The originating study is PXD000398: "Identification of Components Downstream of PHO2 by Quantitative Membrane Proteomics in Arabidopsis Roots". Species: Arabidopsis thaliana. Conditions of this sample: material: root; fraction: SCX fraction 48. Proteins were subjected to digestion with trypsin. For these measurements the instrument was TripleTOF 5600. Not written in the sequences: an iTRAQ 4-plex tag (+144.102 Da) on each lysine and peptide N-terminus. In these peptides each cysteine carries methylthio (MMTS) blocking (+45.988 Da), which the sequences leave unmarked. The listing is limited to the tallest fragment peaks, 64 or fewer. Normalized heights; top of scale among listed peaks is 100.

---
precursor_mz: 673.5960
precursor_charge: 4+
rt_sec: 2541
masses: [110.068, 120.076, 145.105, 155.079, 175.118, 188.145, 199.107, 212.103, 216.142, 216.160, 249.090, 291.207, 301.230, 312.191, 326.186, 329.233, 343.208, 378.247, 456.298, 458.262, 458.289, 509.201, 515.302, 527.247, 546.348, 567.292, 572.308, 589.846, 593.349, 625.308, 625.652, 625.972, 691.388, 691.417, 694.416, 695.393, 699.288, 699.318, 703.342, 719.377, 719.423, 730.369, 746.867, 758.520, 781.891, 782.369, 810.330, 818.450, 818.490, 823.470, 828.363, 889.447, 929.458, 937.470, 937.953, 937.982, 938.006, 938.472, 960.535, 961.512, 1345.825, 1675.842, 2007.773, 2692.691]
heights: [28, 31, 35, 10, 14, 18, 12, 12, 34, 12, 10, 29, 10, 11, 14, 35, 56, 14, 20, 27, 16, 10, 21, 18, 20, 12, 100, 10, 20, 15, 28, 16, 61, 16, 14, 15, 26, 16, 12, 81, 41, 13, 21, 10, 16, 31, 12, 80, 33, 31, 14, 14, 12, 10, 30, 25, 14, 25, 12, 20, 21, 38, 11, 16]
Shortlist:
  AIEGGFVPTLASSNNEHETHLPAR (probable)
Modified residues: only the fixed ones
Formula: C114[13C]3H183N34[15N]O38
Mass error: +0.5 ppm
Share of listed intensity explained: 39%
Bonds covered: 10 of 23
Measured neutral mass: 2690.355 Da
Assigned peaks: y1 175.118 | y3 343.208 | y4 456.298 | y5 593.349 | y15 1675.842 | y17²⁺ 937.470 | y17³⁺ 625.308 | b2 329.233 | b4 515.302 | b5 572.308 | b6 719.377 | b7 818.450 | y3-NH3 326.186 | a2 301.230 | a6 691.388 | int(PTL) 312.191